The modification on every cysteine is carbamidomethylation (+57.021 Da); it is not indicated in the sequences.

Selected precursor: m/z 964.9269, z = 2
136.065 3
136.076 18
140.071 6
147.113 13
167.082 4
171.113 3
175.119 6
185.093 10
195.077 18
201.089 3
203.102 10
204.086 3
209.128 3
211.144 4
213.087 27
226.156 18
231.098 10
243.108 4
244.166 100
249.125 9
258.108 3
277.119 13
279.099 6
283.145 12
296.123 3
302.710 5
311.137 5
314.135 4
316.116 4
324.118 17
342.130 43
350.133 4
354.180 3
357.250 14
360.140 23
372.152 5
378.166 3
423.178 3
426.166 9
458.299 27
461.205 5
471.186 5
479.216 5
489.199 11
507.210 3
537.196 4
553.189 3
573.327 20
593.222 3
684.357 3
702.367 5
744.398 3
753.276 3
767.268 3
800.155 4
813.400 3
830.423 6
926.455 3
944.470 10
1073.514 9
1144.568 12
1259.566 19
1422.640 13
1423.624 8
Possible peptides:
1) ETEFYDAENQEN(+0.98)TIPK: 99%
Mods: deamidation on N12 | Chemical formula: C83H121N19O34 | Theoretical neutral mass: 1927.8323 Da | Mass error: +3.6 ppm | Matched intensity: 78% | Bonds covered: 13 of 15 | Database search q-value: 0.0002 | From protein: Vitellogenin-6 (vit-6, P18948) | Neutral mass: 1927.839 Da | Residues the ladder does not order: E1-T2, D6-A7
Peak labels:
147.113  y_1+
244.166  y_2+
357.250  y_3+
458.299  y_4+
573.327  y_5+
702.367  y_6+
830.423  y_7+
944.470  y_8+
1073.514  y_9+
1259.566  y_11+
1422.640  y_12+
231.098  b_2+
360.140  b_3+
507.210  b_4+
226.156  y_2-H2O+
684.357  y_6-H2O+
813.400  y_7-NH3+
926.455  y_8-H2O+
213.087  b_2-H2O+
342.130  b_3-H2O+
489.199  b_4-H2O+
203.102  a_2+
479.216  a_4+
201.089  internal-AE
211.144  internal-IP
243.108  internal-NQ
249.125  internal-EF-CO
258.108  internal-QE
277.119  internal-EF
279.099  internal-YD
283.145  internal-FY-CO
311.137  internal-FY
316.116  internal-DAE
350.133  internal-YDA
372.152  internal-ENQ
378.166  internal-TEF
426.166  internal-FYD
136.076  Y immonium

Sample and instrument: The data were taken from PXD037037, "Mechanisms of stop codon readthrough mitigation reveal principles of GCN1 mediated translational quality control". The study's record names Caenorhabditis elegans and Homo sapiens. Protease for the digest: trypsin. The mass spectrometer used was Q Exactive HF, with HCD as the fragmentation method.